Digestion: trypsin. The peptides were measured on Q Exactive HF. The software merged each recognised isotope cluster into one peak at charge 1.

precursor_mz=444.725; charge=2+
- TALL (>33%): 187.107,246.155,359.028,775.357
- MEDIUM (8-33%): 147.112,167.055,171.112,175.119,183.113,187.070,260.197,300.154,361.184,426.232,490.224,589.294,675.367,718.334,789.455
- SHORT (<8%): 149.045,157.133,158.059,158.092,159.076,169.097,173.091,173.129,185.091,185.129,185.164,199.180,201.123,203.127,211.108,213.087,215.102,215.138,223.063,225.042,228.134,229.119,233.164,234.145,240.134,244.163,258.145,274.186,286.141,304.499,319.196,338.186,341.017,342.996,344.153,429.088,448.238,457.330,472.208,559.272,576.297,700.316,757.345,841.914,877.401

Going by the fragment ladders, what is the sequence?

Since the precursor at m/z 444.725 has charge 2+, its neutral mass is 887.435 Da.

The y ions, taken from the C-terminus, build up from water plus a proton (19.018):
y1 175.119: +156.101 = R
y2 246.155: +71.036 = A
y3 361.184: +115.029 = D
y4 490.224: +129.040 = E
y5 589.294: +99.070 = V
y6 718.334: +129.040 = E
y7 775.357: +57.023 = G
Delta mass, final y ion to intact peptide (MH+): 113.09 = L/I

b series, N-terminal residue first, counted from a proton (1.007):
b2 171.112: +170.105 = a gap that fits A + V, or G + L/I (order open)
b3 300.154: +129.042 = E

Matched peptide: LGEVEDAR. Calculated mass: 887.435 Da. The ladders do not distinguish L from I.

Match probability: 0.99
Annotated peaks: y1 at 175.119; y2 at 246.155; y3 at 361.184; y4 at 490.224; y5 at 589.294; y6 at 718.334; y7 at 775.357; b2 at 171.112; b3 at 300.154; y1-NH3 at 158.092; y3-NH3 at 344.153; y7-H2O at 757.345; int. GE-CO at 159.076; int. GE at 187.070; int. EV-CO at 201.123; int. EV-H2O at 211.108; int. EV at 229.119; int. GEV at 286.141